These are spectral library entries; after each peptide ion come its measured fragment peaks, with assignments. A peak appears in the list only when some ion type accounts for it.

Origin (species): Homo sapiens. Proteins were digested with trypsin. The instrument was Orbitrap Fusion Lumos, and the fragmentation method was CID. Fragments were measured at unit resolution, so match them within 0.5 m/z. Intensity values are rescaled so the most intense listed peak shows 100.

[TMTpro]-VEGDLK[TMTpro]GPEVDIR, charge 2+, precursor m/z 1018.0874
288.22 13 y(2)
376.28 8 a(1)
403.18 5 y(3)
404.34 10 b(1)
533.35 2 b(2)
665.91 15 y(9)^2
705.39 35 b(4)
706.37 4 b(4) isotope
728.36 3 y(6)
751.99 5 y(11)^2
785.45 20 y(7)
786.62 5 y(7) isotope
818.51 4 b(5)
1009.31 10 precursor-H2O^2
1217.77 7 y(8)
1250.78 29 b(6)
1307.79 11 b(7)
1308.87 2 b(7) isotope
1330.86 59 y(9)
1331.81 18 y(9) isotope
1445.87 2 y(10)
1502.82 15 y(11)
1533.79 10 b(9)
1534.87 3 b(9) isotope
1631.88 15 y(12)
1747.98 100 b(11)
1748.94 27 b(11) isotope
1860.97 5 b(12)
Probability: 0.99